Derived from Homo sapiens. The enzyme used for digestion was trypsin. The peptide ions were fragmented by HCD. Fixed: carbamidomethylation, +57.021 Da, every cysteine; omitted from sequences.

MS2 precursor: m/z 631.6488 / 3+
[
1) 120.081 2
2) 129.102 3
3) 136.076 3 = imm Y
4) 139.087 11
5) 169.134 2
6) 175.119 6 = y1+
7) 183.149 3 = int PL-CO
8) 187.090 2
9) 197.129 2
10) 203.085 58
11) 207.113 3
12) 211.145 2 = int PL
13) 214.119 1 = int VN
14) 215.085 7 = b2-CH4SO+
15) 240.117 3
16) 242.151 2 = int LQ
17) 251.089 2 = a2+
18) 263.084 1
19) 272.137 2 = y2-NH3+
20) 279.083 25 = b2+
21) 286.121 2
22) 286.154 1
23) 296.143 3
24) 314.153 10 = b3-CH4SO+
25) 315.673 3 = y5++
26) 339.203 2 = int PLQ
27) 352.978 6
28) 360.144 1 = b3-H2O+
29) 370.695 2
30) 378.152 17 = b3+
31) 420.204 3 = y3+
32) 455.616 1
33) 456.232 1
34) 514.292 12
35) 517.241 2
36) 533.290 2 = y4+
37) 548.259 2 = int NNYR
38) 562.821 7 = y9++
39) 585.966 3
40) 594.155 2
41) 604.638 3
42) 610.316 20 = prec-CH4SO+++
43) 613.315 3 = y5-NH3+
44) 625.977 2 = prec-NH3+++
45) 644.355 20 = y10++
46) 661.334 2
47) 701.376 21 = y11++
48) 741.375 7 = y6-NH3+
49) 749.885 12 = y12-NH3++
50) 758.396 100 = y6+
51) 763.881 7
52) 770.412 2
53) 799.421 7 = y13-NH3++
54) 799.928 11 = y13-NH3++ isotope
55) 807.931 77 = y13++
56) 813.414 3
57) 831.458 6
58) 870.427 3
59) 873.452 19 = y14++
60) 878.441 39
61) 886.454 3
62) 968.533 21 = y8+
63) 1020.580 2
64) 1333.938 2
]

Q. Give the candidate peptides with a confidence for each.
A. M[+15.9949]MVNNYRPLQPLMNR (prob. 0.95)